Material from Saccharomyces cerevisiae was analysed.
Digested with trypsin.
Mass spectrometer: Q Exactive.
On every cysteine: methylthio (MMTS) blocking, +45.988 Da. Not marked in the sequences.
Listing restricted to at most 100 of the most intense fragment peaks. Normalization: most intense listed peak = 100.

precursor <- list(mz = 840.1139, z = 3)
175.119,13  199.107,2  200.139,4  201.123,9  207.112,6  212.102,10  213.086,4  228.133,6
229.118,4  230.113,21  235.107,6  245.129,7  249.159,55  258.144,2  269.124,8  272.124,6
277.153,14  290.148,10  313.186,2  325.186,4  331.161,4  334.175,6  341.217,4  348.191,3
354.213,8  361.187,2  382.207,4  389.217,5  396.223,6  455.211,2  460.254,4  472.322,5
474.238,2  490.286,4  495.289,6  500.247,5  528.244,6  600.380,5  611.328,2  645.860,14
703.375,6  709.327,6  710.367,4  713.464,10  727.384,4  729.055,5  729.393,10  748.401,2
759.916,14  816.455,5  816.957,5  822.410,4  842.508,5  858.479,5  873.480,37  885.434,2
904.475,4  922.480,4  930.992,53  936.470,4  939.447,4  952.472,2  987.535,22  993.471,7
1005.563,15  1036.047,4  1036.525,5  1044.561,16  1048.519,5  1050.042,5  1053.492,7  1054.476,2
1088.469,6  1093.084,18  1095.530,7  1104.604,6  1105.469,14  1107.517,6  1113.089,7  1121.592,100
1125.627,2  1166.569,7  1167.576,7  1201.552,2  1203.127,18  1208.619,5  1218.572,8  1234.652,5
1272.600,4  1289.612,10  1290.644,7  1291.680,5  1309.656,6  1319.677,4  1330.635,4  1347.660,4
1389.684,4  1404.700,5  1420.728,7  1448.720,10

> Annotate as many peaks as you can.
175.119: y1, 472.322: y4, 600.380: y5, 713.464: y6, 842.508: y7, 1005.563: y8, 645.860: y10++, 703.375: y11++, 759.916: y12++, 816.455: y13++, 873.480: y14++, 930.992: y15++, 987.535: y16++, 1044.561: y17++, 1093.084: y18++, 729.055: y18+++, 1121.592: y19++, 1203.127: y20++, 277.153: b2, 334.175: b3, 922.480: y15-NH3++, 1036.047: y17-NH3++, 1113.089: y19-NH3++, 528.244: b5-NH3, 249.159: a2, 200.139: internal-NI-CO, 201.123: internal-ID-CO, 212.102: internal-PN, 228.133: internal-NI, 229.118: internal-ID, 269.124: internal-GPN, 325.186: internal-PNI, 341.217: internal-NII, 382.207: internal-GPNI, 729.393: y18+++ iso1, 816.957: y13++ iso1

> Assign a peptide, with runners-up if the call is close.
IYGPNIDNIIDREYELQILAR [99%]